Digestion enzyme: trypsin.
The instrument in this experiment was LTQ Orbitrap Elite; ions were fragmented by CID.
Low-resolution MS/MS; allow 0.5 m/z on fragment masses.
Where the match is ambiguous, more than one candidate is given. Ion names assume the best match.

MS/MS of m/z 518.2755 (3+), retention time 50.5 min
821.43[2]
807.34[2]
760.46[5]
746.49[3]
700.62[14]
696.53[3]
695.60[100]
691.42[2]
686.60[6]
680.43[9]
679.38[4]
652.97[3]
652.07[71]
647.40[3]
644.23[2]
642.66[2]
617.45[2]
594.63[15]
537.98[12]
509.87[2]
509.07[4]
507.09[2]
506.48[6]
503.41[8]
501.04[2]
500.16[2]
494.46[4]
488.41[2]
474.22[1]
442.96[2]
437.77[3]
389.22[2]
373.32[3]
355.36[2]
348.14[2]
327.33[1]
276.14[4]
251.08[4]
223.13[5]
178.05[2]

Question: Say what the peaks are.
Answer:
- y3, 373.32
- y4, 488.41
- y6, 746.49
- y7^2, 437.77
- y8^2, 494.46
- y9^2, 537.98
- y10^2, 594.63
- y11^2, 652.07
- y12^2, 695.60
- b2, 251.08
- b6, 679.38
- b11^2, 647.40
- b3-H2O, 348.14
- a2, 223.13

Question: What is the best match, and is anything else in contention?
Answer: YSDLSLKEEDLIK (99%)